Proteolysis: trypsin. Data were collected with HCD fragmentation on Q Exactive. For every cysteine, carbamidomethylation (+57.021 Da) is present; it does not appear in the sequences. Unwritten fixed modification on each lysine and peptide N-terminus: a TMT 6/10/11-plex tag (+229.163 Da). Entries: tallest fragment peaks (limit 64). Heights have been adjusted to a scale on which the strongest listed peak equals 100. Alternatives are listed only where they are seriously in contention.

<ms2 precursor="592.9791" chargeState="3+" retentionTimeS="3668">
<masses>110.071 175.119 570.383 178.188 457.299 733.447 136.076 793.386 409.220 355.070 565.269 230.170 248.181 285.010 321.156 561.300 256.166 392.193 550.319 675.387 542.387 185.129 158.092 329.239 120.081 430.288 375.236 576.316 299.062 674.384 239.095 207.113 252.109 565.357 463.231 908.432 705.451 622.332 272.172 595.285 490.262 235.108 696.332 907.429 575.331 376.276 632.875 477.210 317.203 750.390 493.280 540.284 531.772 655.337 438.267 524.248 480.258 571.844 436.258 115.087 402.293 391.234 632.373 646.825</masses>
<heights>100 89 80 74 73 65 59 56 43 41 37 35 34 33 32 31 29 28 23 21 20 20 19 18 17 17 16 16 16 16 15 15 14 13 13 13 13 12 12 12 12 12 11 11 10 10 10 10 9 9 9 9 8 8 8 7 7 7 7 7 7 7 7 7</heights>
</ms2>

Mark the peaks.
175.119 -> y1 +R; 409.220 -> y3 +SF; 524.248 -> y4 +N[Deamidated]; 595.285 -> y5 +A; 696.332 -> y6 +T; 793.386 -> y7 +P; 907.429 -> y8 +N; 329.239 -> b1 +V; 457.299 -> b2 +Q; 570.383 -> b3 +I; 733.447 -> b4 +Y; 158.092 -> y1-NH3; 392.193 -> y3-NH3; 542.387 -> a3; 705.451 -> a4; 207.113 -> internal-SF-CO; 235.108 -> internal-SF; 252.109 -> internal-HN; 110.071 -> imm(H); 120.081 -> imm(F); 136.076 -> imm(Y); 230.170 -> cleaved tag

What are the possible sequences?
VQIYHNPTAN[Deamidated]SFR
Chance of being right: 0.99
Lower-ranked matches: none found

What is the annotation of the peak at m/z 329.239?
It is b1 at m/z 329.239: the first residue (V), charge 1+.

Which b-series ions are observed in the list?
b1, b2, b3 and b4.

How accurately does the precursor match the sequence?
Using the theoretical m/z of 592.9792, one obtains an error of -0.2 ppm.